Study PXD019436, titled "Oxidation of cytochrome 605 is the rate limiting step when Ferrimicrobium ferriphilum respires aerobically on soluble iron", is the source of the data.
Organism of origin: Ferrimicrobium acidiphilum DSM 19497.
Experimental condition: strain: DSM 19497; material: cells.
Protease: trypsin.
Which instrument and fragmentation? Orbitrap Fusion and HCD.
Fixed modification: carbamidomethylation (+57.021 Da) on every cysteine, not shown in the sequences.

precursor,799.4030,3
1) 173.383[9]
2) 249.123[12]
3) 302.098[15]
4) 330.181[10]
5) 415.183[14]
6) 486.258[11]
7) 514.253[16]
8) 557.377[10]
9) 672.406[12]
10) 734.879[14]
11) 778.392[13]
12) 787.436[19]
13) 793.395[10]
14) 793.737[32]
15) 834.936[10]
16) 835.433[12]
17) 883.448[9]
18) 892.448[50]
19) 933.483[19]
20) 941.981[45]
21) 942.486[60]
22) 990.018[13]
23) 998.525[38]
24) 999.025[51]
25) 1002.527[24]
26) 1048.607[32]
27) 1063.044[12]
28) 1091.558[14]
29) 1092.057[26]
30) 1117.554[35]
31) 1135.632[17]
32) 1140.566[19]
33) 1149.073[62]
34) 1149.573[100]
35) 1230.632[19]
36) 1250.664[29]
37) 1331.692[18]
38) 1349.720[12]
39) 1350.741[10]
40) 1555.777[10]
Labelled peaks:
y21++ 13C 1149.573
y21++ 1149.073
y17++ 13C 942.486
y18++ 13C 999.025
y16++ 892.448
y17++ 941.981
y18++ 998.525
y10+ 1117.554
prec-NH3+++ 793.737
y20++ 13C 1092.057
y9+ 1002.527
y7+ 787.436
y21-NH3++ 1140.566
y11+ 1230.632
y12+ 1331.692
b5+ 514.253
internal N(deam)GE 302.098
y20++ 1091.558
y13++ 734.879
internal N(deam)GEL 415.183
y18-NH3++ 990.018
y14++ 778.392
y19++ 1063.044
y6+ 672.406
y15++ 13C 835.433
a5+ 486.258
y5+ 557.377
y15++ 834.936
prec-H2O+++ 793.395
y14+ 1555.777
y16-H2O++ 883.448
Proposed peptide: VN(deam)GELVDISHTLDSQDDVALVR
Chance of being right: 0.98
Alternative assignments: none
PTMs: deamidation on N2
Precursor error: +0.2 ppm
Bond coverage: 16 of 21
Protein: Threonine--tRNA ligase (thrZ, A0A0D8FXE8)
Organism: Ferrimicrobium acidiphilum
Neutral mass: 2395.187 Da
Residues the ladder does not order: S14-Q15, V18-R22